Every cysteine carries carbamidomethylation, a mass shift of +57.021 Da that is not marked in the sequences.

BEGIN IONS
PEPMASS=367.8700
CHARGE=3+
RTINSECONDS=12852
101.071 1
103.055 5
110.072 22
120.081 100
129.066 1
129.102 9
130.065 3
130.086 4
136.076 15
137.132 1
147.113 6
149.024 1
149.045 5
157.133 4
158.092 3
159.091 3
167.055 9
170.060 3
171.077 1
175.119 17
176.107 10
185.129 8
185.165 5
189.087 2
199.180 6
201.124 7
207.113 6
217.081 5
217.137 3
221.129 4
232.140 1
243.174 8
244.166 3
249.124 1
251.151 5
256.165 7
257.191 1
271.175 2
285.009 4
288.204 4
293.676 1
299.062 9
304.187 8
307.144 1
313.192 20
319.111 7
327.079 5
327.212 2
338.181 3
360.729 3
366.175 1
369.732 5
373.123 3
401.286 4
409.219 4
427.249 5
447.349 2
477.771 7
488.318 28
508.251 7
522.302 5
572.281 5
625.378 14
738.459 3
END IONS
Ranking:
  FTDLHSIIR, 90%
PTMs: none
Elemental formula: C50H80N14O14
Monoisotopic mass: 1100.5978 Da
Precursor mass error: -8.8 ppm
From protein: EF-hand calcium-binding domain-containing protein 5 (EFCAB5, A4FU69)
Neutral mass: 1100.588 Da
Residues the ladder does not order: none
Explained peaks:
110.072 → imm. H
120.081 → imm. F
158.092 → y1-NH3
175.119 → y1
189.087 → internal-TD-CO
201.124 → internal-SI
217.081 → internal-TD
221.129 → a2
249.124 → b2
251.151 → internal-LH
271.175 → y2-NH3
288.204 → y2
304.187 → y5-H2O++
313.192 → y5++
338.181 → internal-LHS
360.729 → y6-H2O++
366.175 → internal-DLH
369.732 → y6++
401.286 → y3
427.249 → y7++
477.771 → y8++
488.318 → y4
625.378 → y5
738.459 → y6

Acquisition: In terms of species, the sample is from Homo sapiens. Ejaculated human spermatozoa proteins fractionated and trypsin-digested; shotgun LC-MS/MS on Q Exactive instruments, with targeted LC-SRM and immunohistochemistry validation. Conditions of this sample: material: ejaculated spermatozoa. Proteins were cut into peptides with trypsin. Fragmentation technique: HCD.